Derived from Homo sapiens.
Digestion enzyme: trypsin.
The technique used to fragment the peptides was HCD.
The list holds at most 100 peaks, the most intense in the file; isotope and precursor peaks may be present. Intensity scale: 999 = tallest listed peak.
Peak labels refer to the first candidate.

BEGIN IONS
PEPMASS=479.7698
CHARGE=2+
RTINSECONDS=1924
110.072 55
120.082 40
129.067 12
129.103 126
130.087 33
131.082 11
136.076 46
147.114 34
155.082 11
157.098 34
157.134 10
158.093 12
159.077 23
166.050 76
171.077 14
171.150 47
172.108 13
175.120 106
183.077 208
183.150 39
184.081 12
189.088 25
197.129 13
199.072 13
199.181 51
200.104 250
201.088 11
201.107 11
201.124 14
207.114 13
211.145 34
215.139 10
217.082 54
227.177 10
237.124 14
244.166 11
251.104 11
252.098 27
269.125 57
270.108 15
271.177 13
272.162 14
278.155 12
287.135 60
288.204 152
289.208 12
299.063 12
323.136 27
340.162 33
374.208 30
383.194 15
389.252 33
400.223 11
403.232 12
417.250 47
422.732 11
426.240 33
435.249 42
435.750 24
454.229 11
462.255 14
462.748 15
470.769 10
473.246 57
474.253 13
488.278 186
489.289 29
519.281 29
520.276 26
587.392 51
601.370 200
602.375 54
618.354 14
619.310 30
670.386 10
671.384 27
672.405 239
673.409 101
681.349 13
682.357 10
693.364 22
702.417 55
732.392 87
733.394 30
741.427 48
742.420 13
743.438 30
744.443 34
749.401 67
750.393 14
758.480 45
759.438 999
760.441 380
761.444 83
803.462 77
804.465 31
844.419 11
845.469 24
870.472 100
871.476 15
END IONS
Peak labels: 175.12 y1 +R, 288.20 y2 +L, 417.25 y3 +Q(deam), 601.37 y5 +LA, 672.41 y6 +A, 759.44 y7 +S, 200.10 b2 +AQ, 287.14 b3 +S, 158.09 y1-NH3, 271.18 y2-NH3, 400.22 y3-NH3, 741.43 y7-H2O, 870.47 y8-NH3, 435.25 y8-H2O²⁺, 183.08 b2-NH3, 269.13 b3-H2O, 270.11 b3-NH3, 340.16 b4-H2O, 454.23 b5-NH3, 172.11 a2, 470.77 prec-H2O²⁺, 131.08 internal SA-CO, 159.08 internal SA, 201.09 internal AQ(deam), 272.16 internal SAL, 184.08 b2-NH3 isotope, 201.11 b2 isotope, 289.21 y2 isotope, 435.75 y8-H2O²⁺ isotope, 602.38 y5 isotope, 673.41 y6 isotope, 760.44 y7 isotope, 761.44 y7 2nd isotope, 871.48 y8-NH3 isotope
Best match: AQSALAQ(deam)LR [near certain, 99%]
Calculated monoisotopic mass: 957.5243 Da | Intensity explained: 61% | From protein: 2-amino-3-ketobutyrate coenzyme A ligase, mitochondrial (GCAT, O75600) | Protein's organism: Homo sapiens | Order not shown by the fragments: A1-Q2, L5-A6